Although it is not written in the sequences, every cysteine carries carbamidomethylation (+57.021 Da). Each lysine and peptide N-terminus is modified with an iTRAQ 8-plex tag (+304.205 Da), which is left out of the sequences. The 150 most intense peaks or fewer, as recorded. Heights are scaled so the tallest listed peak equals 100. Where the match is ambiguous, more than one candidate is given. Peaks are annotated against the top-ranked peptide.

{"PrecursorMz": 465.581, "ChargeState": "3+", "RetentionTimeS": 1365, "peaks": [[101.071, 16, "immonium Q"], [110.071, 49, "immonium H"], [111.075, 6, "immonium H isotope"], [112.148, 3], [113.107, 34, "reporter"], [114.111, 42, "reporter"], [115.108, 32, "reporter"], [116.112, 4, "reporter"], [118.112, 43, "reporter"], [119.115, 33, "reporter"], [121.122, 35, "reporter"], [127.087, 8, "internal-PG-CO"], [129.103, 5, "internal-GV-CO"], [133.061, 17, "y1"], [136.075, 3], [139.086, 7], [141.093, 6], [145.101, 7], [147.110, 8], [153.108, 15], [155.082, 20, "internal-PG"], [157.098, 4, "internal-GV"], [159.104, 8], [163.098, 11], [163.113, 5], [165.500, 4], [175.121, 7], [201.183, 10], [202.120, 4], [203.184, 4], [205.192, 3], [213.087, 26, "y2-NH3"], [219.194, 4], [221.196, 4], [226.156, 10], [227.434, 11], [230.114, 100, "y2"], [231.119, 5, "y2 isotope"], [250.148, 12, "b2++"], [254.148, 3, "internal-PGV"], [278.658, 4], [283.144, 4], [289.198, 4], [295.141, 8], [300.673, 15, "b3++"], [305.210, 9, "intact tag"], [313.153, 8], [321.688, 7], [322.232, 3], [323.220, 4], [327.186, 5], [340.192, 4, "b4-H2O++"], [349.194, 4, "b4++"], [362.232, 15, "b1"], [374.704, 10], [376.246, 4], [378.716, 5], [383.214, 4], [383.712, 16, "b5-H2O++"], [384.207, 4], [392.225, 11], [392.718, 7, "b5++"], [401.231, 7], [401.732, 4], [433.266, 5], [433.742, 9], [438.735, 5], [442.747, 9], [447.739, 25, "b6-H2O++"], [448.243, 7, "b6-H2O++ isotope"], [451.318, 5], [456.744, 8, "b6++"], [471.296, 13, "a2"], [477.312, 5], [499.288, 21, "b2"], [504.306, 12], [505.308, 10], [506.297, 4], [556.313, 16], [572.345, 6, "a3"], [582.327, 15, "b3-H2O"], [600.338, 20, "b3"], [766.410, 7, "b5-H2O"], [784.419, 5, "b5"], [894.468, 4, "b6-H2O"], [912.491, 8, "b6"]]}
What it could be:
1. GHTPSQPGVPN (99%)
Modifications: only the fixed ones; Monoisotopic mass: 1393.7257 Da; Share of listed intensity explained: 69%; Backbone bonds with an ion: 8 of 10; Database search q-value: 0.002; Stretches of unproven order: P7-V9

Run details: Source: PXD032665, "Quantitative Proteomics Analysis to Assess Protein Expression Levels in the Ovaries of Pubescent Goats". Taxon: Capra hircus. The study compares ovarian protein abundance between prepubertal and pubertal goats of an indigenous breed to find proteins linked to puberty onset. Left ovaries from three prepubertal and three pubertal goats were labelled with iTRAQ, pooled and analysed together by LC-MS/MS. Sample details: strain: Anhui white goat; material: ovary; itraq mix: prepubertal and pubertal ovaries. Digestion: trypsin. The spectra were recorded on Q Exactive HF.